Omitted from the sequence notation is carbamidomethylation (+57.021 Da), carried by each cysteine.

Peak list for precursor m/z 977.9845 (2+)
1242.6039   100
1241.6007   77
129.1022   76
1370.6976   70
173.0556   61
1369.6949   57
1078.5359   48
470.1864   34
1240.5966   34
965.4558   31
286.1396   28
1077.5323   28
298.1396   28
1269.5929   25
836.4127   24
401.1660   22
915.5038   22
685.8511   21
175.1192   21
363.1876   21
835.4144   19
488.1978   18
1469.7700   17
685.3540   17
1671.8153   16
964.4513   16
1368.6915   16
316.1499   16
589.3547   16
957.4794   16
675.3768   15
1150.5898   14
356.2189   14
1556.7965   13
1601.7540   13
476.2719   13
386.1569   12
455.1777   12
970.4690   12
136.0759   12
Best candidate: [+43.0058]-EIDSVKYLECSALTQR [very strong]
Modifications: carbamylation on the N-terminus; Formula: C82H135N23O30S; Theoretical neutral mass: 1953.9466 Da; Precursor mass error: +4.0 ppm; From protein: Ras-related C3 botulinum toxin substrate 2 (RAC2, P15153); Position in protein: 148-163; Organism: Homo sapiens; Precursor neutral mass: 1953.954 Da
Annotated peaks: 175.1192 y1, 675.3768 y6, 835.4144 y7, 964.4513 y8, 1077.5323 y9, 1240.5966 y10, 1368.6915 y11, 173.0556 b1, 286.1396 b2, 401.1660 b3, 488.1978 b4, 470.1864 b4-18, 298.1396 internal IDS-18, 316.1499 internal IDS, 136.0759 imm Y

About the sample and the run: The biological source of the sample is Homo sapiens. Sample details: clinical group: histologically normal; time: adult; material: natural killer cells; extract: basic reversed-phase peptide fractionation; method: basic reversed-phase fractionation, LTQ Orbitrap Elite; fraction: 12. The peptides come from proteins digested with trypsin. The peptide ions were fragmented by HCD.